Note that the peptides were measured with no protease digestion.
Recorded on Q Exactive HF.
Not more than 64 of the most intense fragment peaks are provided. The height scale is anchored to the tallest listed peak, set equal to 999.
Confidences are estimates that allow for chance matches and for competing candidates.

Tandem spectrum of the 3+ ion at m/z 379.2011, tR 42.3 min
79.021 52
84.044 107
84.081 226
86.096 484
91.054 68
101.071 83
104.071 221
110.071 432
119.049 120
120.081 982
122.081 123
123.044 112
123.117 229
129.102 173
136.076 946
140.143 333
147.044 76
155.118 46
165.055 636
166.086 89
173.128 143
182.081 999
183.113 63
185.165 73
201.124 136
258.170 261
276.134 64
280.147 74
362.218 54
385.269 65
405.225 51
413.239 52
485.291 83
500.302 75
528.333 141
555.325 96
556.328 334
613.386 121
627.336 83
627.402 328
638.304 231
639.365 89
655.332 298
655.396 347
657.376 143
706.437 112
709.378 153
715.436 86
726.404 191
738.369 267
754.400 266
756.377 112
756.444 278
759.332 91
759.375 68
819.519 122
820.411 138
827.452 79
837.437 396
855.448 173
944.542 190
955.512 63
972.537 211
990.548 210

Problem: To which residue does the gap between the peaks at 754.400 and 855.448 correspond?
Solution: The spacing comes out at 101.048. That corresponds to threonine (T), residue mass 101.048.

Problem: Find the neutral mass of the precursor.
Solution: The calculation (m/z − 1.00728) × 3 returns 1134.581 Da.

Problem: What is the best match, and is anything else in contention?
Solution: KNHFQVTVY, probability 0.99

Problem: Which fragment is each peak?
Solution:
mz,ion
182.081,y1+
120.081,Imm-F
136.076,Imm-Y
110.071,Imm-H
837.437,b7-H2O+
655.332,b5+
738.369,y6-H2O+
754.400,b6+
638.304,b5-NH3+
84.081,Imm-K-NH3
726.404,a6+
855.448,b7+
84.044,Imm-Q-NH3
101.071,Imm-Q
627.336,a5+
827.452,a7+

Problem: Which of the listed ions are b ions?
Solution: b5, b6 and b7.